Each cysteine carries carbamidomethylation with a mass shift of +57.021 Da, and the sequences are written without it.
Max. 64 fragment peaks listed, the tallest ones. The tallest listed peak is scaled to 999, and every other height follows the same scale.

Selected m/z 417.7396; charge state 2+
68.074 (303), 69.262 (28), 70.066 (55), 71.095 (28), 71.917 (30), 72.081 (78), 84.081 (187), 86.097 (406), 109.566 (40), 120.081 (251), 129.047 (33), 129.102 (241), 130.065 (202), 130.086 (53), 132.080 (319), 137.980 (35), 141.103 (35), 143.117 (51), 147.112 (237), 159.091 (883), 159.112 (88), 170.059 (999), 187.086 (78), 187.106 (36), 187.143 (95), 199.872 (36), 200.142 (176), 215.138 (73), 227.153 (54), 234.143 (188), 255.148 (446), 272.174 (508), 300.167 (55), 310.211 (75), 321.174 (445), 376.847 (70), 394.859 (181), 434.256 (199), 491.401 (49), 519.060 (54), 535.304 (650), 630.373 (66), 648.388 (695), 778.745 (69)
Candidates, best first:
  WLTLSSK [very strong, 99%]
Mods: none
Molecular formula: C39H63N9O11
Precursor error: -0.1 ppm
Explained intensity: 56%
Cleavages seen: 6 of 6
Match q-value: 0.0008
Observed mass: 833.465 Da
Stretches of unproven order: none
Fragment annotation:
mz,ion
84.081,immonium K-NH3
86.097,immonium L/I
129.102,y1-H2O
130.086,y1-NH3
147.112,y1
159.091,immonium W
187.143,int(LT-CO)
215.138,int(LT)
234.143,y2
272.174,a2
300.167,b2
321.174,y3
434.256,y4
535.304,y5
630.373,y6-H2O
648.388,y6

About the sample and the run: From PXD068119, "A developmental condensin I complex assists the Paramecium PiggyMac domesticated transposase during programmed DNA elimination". Material from Paramecium tetraurelia was analysed. The study asks how the Paramecium PiggyMac (Pgm) domesticated transposase and its PgmL partners are targeted during programmed DNA elimination. Proximity labelling proteomes of Pgm and PgmL4a revealed condensin I subunits, and immunoprecipitations of a developmental condensin tested its physical links to the cleavage machinery. The digestion used trypsin. Data were collected on timsTOF Pro 2.